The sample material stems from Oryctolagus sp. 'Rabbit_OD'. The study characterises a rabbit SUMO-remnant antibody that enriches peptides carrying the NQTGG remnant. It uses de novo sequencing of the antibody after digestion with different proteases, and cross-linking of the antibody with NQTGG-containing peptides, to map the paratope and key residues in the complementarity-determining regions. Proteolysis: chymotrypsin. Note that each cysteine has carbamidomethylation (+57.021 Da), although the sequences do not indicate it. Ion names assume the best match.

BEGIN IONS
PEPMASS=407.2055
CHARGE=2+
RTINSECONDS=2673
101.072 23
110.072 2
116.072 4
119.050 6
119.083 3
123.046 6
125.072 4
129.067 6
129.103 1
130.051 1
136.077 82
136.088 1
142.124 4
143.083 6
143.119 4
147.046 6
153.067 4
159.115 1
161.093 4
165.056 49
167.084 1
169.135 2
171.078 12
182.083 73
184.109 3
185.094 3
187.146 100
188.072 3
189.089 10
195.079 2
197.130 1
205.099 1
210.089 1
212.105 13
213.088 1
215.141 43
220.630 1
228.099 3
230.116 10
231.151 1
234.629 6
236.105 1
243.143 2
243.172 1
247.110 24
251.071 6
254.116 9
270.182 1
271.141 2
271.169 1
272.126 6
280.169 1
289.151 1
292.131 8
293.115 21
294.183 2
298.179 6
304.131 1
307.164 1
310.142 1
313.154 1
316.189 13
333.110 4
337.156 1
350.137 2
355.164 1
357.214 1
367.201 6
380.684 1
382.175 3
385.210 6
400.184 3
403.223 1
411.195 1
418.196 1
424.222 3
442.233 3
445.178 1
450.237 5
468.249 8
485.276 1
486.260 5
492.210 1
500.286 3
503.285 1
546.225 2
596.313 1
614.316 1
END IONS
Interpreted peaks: y1 +Y 182.083, y2 +Q 310.142, y3 +T 411.195, b2 +TL 215.141, b3 +T 316.189, b4 +S 403.223, y2-H2O 292.131, y2-NH3 293.115, b2-H2O 197.130, b3-H2O 298.179, b4-H2O 385.210, b5-H2O 486.260, b6-H2O 614.316, a2 187.146, internal-TS-CO 161.093, internal-TS-H2O 171.078, internal-TS 189.089, internal-TQ-H2O 212.105, internal-TQ 230.116, internal-TSTQ 418.196, Imm-Q 101.072, Imm-Y 136.077
Rank 1: TLTSTQY
How sure: near certain, 99%
Calculated mass: 812.3916 Da; Mass error: +6.0 ppm; Matched intensity: 63%; Bonds covered: 5 of 6; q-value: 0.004; Measured neutral mass: 812.396 Da